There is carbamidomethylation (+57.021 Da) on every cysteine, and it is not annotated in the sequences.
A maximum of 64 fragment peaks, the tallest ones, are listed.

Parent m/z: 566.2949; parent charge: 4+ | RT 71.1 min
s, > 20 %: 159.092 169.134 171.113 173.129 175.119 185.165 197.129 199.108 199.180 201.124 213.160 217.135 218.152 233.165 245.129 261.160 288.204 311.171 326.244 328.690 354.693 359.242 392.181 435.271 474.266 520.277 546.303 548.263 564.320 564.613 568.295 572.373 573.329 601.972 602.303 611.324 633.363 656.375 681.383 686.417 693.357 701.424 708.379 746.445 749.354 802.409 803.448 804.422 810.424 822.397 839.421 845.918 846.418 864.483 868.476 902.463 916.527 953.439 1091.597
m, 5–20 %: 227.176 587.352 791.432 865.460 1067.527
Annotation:
  175.119 y1 +R
  359.242 y3 +LA
  474.266 y4 +D
  611.324 y5 +H
  708.379 y6 +P
  354.693 y6++
  839.421 y7 +M
  802.409 y14++
  845.918 y15++ +S
  902.463 y16++ +L
  601.972 y16+++
  199.108 b2 +TP
  1067.527 b10
  822.397 y7-NH3
  171.113 a2
  520.277 YKDL internal
  602.303 y16+++ isotope
  846.418 y15++ isotope
Sequence: TPFLLSGTSYKDLMPHDLAR [0.99]
Molecular formula: C102H160N26O30S | Theoretical neutral mass: 2261.1514 Da | Mass error: -0.4 ppm | Backbone bonds with an ion: 11 of 19 | Organism: Homo sapiens | Precursor neutral mass: 2261.150 Da | Stretches of unproven order: T1-P2, F3-L4, G7-Y10, K11-L13, L18-A19

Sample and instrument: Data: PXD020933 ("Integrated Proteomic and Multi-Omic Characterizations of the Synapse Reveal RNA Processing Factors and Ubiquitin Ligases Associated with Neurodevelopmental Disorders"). Species listed for the study: Homo sapiens and Mus musculus. Digested with trypsin. Acquisition: HCD on Q Exactive.